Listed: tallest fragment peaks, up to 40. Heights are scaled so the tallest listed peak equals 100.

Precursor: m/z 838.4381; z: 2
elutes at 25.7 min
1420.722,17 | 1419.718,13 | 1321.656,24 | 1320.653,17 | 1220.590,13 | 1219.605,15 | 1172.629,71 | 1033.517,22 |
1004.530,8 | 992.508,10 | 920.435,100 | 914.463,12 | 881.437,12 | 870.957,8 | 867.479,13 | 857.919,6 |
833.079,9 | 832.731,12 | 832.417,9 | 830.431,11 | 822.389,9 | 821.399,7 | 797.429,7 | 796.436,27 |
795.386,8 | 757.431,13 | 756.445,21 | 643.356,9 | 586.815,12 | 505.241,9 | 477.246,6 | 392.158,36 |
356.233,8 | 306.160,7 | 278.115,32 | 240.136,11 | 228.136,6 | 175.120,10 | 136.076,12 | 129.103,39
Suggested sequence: KQVTWIPAYGPEMR, 0.99
PTMs: none
Elemental formula: C77H118N20O20S
Theoretical neutral mass: 1674.8552 Da
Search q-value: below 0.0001
Observed mass: 1674.862 Da
Peak labels: {"136.076": "imm(Y)", "175.120": "y1", "240.136": "b2-NH3", "306.160": "y2", "356.233": "b3", "643.356": "b5", "756.445": "b6", "920.435": "y8", "1033.517": "y9", "1219.605": "y10", "1320.653": "y11", "1321.656": "y11 iso1", "1419.718": "y12", "1420.722": "y12 iso1"}

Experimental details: Sample source (organism): Acididesulfobacillus acetoxydans. Recorded for this sample: strain: DSM 29876; material: cells; medium: anoxic basal medium with glycerol and yeast extract; time: mid-exponential phase; treatment: nitrate as electron acceptor (20 mM nitrate). The proteins were cleaved with trypsin. Data were collected with HCD fragmentation on Orbitrap Exploris 480.